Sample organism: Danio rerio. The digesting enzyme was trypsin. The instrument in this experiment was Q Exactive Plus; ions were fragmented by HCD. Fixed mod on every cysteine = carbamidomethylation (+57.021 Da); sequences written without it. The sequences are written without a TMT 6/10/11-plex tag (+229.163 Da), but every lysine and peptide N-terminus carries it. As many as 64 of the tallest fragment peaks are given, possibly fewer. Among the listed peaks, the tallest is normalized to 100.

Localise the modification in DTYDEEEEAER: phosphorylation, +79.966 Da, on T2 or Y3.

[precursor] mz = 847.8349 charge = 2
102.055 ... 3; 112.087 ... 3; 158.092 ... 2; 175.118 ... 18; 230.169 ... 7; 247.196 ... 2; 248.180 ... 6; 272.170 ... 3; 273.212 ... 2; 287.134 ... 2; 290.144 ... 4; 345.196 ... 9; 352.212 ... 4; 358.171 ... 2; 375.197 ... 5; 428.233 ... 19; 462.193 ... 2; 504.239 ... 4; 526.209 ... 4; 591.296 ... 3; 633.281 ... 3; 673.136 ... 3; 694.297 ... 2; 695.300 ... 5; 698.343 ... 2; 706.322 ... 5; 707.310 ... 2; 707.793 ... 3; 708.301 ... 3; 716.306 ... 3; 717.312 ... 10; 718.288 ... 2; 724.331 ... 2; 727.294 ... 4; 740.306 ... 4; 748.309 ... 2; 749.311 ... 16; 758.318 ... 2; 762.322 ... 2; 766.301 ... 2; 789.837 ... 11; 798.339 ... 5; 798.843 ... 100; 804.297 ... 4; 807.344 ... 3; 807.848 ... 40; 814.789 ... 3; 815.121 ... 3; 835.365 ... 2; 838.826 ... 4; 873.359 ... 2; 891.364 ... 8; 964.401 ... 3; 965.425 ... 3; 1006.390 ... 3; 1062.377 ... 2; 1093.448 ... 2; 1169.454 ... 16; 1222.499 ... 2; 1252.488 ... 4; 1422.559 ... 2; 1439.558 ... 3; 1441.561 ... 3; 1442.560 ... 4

Judged by b2 at 526.209 and y9 at 1169.454, the fit is to T2 and not to Y3. T2 bears the modification, and the peptide is DT(+79.97)YDEEEEAER.

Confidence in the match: 0.99
Peak assignments: parent-H3PO4^2 798.843; b2-H3PO4 428.233; y1 175.118; y9 1169.454; b1 345.196; y7 891.364; tag ion 230.169; y3 375.197; b4-H3PO4 706.322; y10-H3PO4 1252.488; y4 504.239; parent-H2O^2 838.826; b2 526.209; b4 804.297; y5 633.281; b3-H3PO4 591.296; b6-H3PO4 964.401; E immonium 102.055; R-NH3 immonium 112.087; y8 1006.390; y1-NH3 158.092; b8-H3PO4 1222.499; b7-H3PO4 1093.448; y3-NH3 358.171; b6 1062.377; y6 762.322; y7-H2O 873.359; b10-H3PO4 1422.559; y2-NH3 287.134; b5-H3PO4 835.365